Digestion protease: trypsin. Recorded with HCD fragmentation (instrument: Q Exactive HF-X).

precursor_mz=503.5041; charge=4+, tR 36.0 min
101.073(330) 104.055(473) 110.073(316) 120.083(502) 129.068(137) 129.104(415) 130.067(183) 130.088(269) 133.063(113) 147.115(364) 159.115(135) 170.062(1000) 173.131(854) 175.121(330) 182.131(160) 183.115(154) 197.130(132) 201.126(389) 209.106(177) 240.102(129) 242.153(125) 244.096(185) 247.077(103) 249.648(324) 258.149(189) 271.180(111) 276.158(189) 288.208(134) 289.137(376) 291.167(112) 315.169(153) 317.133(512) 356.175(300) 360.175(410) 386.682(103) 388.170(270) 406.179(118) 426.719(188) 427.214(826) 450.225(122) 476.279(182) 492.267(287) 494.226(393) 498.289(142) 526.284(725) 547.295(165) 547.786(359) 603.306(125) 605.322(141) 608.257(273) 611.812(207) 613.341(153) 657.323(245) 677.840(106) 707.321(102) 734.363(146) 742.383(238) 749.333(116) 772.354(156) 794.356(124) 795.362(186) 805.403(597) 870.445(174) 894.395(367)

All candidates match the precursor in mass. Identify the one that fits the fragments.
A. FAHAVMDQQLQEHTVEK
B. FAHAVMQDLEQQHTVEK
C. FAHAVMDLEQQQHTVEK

A = FAHAVMDQQLQEHTVEK. Count of matched b and y ions: 14 for A, 9 for B and 11 for C.

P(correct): 0.99
Annotation:
  147.115 y1
  276.158 y2
  476.279 y4
  613.341 y5
  742.383 y6
  870.445 y7
  492.267 y8^2+
  677.840 y11^2+
  356.175 b3
  427.214 b4
  526.284 b5
  657.323 b6
  772.354 b7
  386.682 b7^2+
  129.104 y1-18
  130.088 y1-17
  258.149 y2-18
  130.067 y2-17^2+
  426.719 y7-18^2+
  547.295 y9-18^2+
  547.786 y9-17^2+
  611.812 y10-17^2+
  734.363 y12-18^2+
  498.289 a5
  173.131 int(TV-28)
  183.115 int(TV-18)
  201.126 int(TV)
  209.106 int(AH)
  242.153 int(QL)
  244.096 int(DQ)
  247.077 int(MD)
  101.073 immonium Q
  104.055 immonium M
  110.073 immonium H
  120.083 immonium F